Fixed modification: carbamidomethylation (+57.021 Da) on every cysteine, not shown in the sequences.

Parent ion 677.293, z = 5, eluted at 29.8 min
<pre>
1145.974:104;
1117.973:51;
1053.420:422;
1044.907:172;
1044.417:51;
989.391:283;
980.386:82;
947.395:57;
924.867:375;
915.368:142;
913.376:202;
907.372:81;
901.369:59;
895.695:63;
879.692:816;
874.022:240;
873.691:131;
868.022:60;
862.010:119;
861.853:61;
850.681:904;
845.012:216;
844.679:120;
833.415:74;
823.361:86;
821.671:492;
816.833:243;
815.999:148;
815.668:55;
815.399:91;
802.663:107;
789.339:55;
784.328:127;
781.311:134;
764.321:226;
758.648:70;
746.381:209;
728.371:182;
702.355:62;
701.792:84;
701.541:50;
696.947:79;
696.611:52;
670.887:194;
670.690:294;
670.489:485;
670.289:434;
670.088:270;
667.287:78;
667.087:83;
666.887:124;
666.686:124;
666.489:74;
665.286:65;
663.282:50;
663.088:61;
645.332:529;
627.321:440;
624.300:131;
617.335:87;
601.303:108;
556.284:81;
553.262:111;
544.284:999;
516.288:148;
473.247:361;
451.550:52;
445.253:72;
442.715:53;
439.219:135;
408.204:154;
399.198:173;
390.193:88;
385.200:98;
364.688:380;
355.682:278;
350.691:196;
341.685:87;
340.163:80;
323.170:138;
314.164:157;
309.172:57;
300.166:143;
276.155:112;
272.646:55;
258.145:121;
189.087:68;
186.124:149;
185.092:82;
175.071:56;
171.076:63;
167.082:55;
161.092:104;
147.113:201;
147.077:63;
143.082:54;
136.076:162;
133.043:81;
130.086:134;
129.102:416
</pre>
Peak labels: 147.113 -> y1 +K; 276.155 -> y2 +E; 439.219 -> y3 +Y; 553.262 -> y4 +N; 624.300 -> y5 +A; 784.328 -> y6 +C; 915.368 -> y7 +M; 781.311 -> y12++; 816.833 -> y13++ +A; 924.867 -> y15++ +SE; 989.391 -> y16++ +E; 1053.420 -> y17++ +Q; 1145.974 -> y19++ +GK; 764.321 -> y19+++; 802.663 -> y20+++ +D; 821.671 -> y21+++ +G; 850.681 -> y22+++ +S; 879.692 -> y23+++ +S; 913.376 -> y24+++ +T; 663.088 -> y30^5; 473.247 -> b5; 544.284 -> b6 +A; 272.646 -> b6++; 645.332 -> b7 +T; 323.170 -> b7++; 746.381 -> b8 +T; 833.415 -> b9 +S; 823.361 -> b24+++; 129.102 -> y1-H2O; 130.086 -> y1-NH3; 258.145 -> y2-H2O; 980.386 -> y16-H2O++; 1044.417 -> y17-H2O++; 1044.907 -> y17-NH3++; 627.321 -> b7-H2O; 314.164 -> b7-H2O++; 728.371 -> b8-H2O; 364.688 -> b8-H2O++; 815.399 -> b9-H2O; 408.204 -> b9-H2O++; 445.253 -> a5; 516.288 -> a6; 617.335 -> a7; 143.082 -> internal-AA; 147.077 -> internal-SS-CO; 161.092 -> internal-TS-CO; 171.076 -> internal-TS-H2O; 175.071 -> internal-SS; 186.124 -> internal-GK; 189.087 -> internal-TS; 133.043 -> C(cam) immonium; 136.076 -> Y immonium; 663.282 -> y30^5 M+1
Possible peptides: {"ARSSAATTSSGDGKQESEASRQCDMCANYEK": 0.99}
Calculated monoisotopic mass: 3381.4256 Da
Intensity explained: 66%
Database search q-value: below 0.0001
Species: Trichoplusia ni
Observed mass: 3381.429 Da

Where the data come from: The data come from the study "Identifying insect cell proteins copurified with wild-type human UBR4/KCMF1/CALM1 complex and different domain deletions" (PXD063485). Species of origin: Trichoplusia ni. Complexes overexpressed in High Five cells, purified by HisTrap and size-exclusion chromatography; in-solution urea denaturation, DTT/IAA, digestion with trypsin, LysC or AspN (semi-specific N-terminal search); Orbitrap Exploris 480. Recorded for this sample: strain: High Five cells; material: purified recombinant human UBR4/KCMF1/CALM1 complex with copurified insect proteins; extract: HisTrap affinity and size-exclusion purification. Protease used: trypsin. The peptide ions were fragmented by HCD; the mass spectrometer was Orbitrap Exploris 480.